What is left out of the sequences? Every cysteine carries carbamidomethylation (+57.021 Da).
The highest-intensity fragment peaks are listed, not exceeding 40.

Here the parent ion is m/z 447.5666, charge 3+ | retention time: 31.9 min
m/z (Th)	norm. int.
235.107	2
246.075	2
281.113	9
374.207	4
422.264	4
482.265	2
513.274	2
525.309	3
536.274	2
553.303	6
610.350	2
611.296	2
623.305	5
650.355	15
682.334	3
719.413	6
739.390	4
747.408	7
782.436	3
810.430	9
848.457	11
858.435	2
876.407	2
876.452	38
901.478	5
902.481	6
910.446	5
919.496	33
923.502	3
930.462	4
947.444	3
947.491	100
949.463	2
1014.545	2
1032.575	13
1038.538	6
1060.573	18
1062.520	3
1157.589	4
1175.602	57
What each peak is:
* 281.113 = y2+
* 374.207 = b6++
* 422.264 = b3+
* 525.309 = a4+
* 536.274 = b4-NH3+
* 553.303 = b4+
* 623.305 = int PPEAID
* 650.355 = b5+
* 719.413 = a6+
* 747.408 = b6+
* 848.457 = a7+
* 858.435 = b7-H2O+
* 876.452 = b7+
* 919.496 = a8+
* 930.462 = b8-NH3+
* 947.491 = b8+
* 1032.575 = a9+
* 1060.573 = b9+
* 1157.589 = b10-H2O+
* 1175.602 = b10+
Candidate: HKRMPPEAIDF
P(correct): 0.99
Modified residues: none
Matched intensity: 84%
Cleavages seen: 8 of 10
Measured neutral mass: 1339.678 Da

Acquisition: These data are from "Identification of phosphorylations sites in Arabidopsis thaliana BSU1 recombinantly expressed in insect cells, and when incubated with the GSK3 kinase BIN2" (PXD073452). Taxon: Arabidopsis thaliana. Protease: chymotrypsin.